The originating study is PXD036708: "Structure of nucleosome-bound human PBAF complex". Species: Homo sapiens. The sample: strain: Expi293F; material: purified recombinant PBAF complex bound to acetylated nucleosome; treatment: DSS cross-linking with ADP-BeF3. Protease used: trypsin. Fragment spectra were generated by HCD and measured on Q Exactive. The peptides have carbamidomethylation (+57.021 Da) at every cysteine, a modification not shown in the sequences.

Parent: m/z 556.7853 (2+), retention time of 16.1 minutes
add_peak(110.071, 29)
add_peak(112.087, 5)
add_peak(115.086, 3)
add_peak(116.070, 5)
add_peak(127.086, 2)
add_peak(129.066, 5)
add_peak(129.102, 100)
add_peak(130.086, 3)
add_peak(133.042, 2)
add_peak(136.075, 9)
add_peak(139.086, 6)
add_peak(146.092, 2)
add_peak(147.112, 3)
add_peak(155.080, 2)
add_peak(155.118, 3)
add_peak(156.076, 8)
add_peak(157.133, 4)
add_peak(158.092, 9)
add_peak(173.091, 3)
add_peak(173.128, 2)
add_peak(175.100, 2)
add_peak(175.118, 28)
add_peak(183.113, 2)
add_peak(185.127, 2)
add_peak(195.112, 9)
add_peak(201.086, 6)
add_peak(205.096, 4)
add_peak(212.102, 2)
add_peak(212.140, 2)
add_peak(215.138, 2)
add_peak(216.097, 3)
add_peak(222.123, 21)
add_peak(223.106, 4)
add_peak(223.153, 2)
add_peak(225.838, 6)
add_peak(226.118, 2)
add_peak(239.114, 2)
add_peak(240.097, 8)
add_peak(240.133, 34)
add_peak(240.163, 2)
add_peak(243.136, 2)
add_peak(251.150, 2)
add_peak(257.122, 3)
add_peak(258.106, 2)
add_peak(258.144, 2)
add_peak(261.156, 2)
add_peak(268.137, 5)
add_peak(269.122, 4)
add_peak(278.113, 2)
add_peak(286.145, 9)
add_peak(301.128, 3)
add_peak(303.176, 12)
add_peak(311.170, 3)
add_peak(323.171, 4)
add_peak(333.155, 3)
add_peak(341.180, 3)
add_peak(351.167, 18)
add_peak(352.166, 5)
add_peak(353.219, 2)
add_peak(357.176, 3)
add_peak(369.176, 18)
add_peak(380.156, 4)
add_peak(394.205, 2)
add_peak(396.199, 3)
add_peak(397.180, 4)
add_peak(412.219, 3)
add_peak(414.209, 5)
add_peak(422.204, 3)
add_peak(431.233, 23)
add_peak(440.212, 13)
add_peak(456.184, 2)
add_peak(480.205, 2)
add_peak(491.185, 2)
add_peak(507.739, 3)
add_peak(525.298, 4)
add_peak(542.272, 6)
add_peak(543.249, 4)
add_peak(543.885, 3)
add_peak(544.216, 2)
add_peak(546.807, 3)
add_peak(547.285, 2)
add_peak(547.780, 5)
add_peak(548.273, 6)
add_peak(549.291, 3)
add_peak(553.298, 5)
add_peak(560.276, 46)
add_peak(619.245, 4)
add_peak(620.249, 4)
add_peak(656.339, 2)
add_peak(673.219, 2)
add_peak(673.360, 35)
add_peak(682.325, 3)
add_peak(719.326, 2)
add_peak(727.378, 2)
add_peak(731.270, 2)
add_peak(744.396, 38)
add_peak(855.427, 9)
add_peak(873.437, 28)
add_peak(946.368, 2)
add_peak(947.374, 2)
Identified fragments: y4 = 560.28, y6 = 744.40, y5 = 673.36, b2 = 240.13, y1 = 175.12, y7 = 873.44, y3 = 431.23, b2-H2O = 222.12, b3 = 369.18, b3-H2O = 351.17, b4 = 440.21, y2 = 303.18, y1-NH3 = 158.09, y7-H2O = 855.43, int. EQ-H2O = 240.10, parent-NH3^2+ = 548.27, int. EA = 201.09, b5 = 553.30, parent-H2O^2+ = 547.78, y3-NH3 = 414.21, R-NH3 immonium = 112.09, b2-NH3 = 223.11, a5 = 525.30, y4-NH3 = 543.25, int. AL-CO = 157.13, a4 = 412.22, b6-NH3^2+ = 333.16, int. EA-CO = 173.09, b4-H2O = 422.20, int. QQ = 257.12, a3 = 341.18, a2 = 212.14, int. AL = 185.13, y5-NH3 = 656.34, int. EQ = 258.11, int. KE = 258.14
Candidate peptides:
- (pyro)-EKEALEQQR - more likely than not